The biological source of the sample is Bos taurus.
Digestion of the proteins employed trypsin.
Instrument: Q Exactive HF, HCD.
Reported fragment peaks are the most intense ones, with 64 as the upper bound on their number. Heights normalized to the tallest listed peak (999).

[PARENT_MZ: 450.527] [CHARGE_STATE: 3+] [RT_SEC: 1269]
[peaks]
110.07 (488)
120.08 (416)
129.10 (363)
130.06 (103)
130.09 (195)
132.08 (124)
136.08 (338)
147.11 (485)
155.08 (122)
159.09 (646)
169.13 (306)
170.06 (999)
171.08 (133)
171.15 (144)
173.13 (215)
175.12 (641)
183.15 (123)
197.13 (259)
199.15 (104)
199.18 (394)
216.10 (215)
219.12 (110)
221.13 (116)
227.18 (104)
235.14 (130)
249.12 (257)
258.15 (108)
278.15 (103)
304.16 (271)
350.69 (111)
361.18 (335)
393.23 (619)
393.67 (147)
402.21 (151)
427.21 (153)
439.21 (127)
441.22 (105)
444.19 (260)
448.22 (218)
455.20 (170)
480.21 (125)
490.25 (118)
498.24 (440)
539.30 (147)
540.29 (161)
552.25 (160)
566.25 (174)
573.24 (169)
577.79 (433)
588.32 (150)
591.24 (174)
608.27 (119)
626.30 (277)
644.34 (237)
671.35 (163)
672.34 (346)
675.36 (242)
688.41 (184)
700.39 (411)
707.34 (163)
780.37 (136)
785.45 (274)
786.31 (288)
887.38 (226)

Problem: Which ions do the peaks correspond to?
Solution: 110.07: imm H, 120.08: imm F, 159.09: imm W, 175.12: y(1), 304.16: y(2), 361.18: y(3), 393.67: y(6)(2+), 444.19: y(7)(2+), 498.24: y(4), 573.24: y(9)-H2O(2+), 626.30: y(5), 887.38: y(7)

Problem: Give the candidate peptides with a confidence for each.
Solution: WEFTC[Carbamidomethyl]QHGER
Chance of being right: 0.99

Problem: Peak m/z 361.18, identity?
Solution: m/z 361.18 is y(3): the last 3 residues (GER), charge 1+.

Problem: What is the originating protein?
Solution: Gamma-interferon-inducible lysosomal thiol reductase (IFI30, A6QPN6), residues 107 to 116.

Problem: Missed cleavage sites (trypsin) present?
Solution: Count: 0.